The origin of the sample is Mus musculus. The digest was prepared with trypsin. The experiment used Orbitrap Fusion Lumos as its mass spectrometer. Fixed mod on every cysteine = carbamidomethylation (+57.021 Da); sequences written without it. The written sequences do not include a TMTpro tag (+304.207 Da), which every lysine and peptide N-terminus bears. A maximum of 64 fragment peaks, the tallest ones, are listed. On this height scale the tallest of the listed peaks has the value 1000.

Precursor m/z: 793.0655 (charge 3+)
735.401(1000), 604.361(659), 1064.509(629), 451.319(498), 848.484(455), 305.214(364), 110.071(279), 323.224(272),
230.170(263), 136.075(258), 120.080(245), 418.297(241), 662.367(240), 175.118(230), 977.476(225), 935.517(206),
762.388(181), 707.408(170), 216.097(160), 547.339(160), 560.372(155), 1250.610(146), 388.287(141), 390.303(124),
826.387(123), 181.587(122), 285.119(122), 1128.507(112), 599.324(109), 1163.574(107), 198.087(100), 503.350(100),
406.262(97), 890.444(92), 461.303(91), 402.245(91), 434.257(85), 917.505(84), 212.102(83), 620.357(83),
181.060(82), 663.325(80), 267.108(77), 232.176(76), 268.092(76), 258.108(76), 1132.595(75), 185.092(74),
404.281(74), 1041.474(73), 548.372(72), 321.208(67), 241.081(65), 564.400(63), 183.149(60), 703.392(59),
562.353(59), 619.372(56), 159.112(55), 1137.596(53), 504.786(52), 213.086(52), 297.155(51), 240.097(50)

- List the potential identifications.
  LEGMLSQSVSSQYNM(+15.99)AGVR
Match confidence: 99%

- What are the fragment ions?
    136.075 Imm-Y
  175.118 y1
  305.214 intact tag
  390.303 a1
  402.245 y4
  418.297 b1
  547.339 b2
  599.324 y6-64
  604.361 b3
  663.325 y6
  707.408 a4
  735.401 b4
  762.388 y7-64
  826.387 y7
  848.484 b5
  890.444 y8-64
  917.505 b6-18
  935.517 b6
  977.476 y9-64
  1041.474 y9
  1064.509 y10-64
  1128.507 y10
  1132.595 b8-18
  1163.574 y11-64
  1250.610 y12-64

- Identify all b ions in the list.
  b1, b2, b3, b4, b5 and b6.

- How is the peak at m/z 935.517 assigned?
  It is b6 at m/z 935.517: the first 6 residues (LEGMLS), charge 1+.

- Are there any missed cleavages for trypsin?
  Zero missed sites.